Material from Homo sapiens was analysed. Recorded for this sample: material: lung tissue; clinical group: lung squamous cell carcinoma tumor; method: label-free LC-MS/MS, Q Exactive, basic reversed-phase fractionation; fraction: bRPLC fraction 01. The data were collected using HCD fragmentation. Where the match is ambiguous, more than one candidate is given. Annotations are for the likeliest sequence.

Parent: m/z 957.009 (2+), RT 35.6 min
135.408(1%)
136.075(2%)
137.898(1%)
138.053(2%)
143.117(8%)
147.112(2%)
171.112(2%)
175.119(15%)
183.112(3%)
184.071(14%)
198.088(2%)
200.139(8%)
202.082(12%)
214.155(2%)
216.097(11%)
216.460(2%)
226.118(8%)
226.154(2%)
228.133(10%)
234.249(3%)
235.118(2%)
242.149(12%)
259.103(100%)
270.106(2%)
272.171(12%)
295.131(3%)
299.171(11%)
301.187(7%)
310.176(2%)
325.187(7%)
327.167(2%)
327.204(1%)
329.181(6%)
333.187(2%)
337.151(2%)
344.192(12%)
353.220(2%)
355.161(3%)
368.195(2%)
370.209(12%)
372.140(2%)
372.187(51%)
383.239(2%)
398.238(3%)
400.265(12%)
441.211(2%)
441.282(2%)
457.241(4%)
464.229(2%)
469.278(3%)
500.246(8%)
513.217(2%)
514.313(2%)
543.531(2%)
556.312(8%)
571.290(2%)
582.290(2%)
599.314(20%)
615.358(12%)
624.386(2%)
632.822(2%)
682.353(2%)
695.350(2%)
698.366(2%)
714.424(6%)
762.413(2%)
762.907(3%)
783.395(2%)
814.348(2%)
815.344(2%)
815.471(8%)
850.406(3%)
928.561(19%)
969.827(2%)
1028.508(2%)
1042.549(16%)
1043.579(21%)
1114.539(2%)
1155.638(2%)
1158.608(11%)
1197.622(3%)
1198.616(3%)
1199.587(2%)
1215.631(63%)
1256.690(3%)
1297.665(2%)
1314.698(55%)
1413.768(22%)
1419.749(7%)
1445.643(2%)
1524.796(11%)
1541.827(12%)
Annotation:
* 175.119 = y(1)
* 400.265 = y(3)
* 514.313 = y(4)
* 615.358 = y(5)
* 714.424 = y(6)
* 815.471 = y(7)
* 928.561 = y(8)
* 1043.579 = y(9)
* 1158.608 = y(10)
* 1215.631 = y(11)
* 1314.698 = y(12)
* 1413.768 = y(13)
* 1541.827 = y(14)
* 202.082 = b(2)
* 259.103 = b(3)
* 372.187 = b(4)
* 500.246 = b(5)
* 599.314 = b(6)
* 1199.587 = b(12)
* 383.239 = y(3)-NH3
* 571.290 = y(10)-NH3^2
* 1197.622 = y(11)-H2O
* 1297.665 = y(12)-NH3
* 1524.796 = y(14)-NH3
* 762.413 = y(14)-H2O^2
* 762.907 = y(14)-NH3^2
* 184.071 = b(2)-H2O
* 582.290 = b(6)-NH3
* 344.192 = a(4)
* 143.117 = internal GI-CO
* 171.112 = internal GI
* 198.088 = internal TN-H2O
* 200.139 = internal QV-CO
* 214.155 = internal IQ-CO
* 216.097 = internal TN
* 226.154 = internal PK
* 228.133 = internal QV
* 242.149 = internal IQ
* 299.171 = internal GIQ
* 327.204 = internal QVV
* 370.209 = internal AGIQ
* 398.238 = internal GIQV
* 1198.616 = y(11)-H2O 13C
Matches:
  [Carbamyl]-SAGIQVVGDDLTVTNPKR - 99%
Modified residues: carbamylation on the N-terminus
Chemical formula: C80H137N25O29
Monoisotopic mass: 1912.0014 Da
Share of listed intensity explained: 79%
Organism: Homo sapiens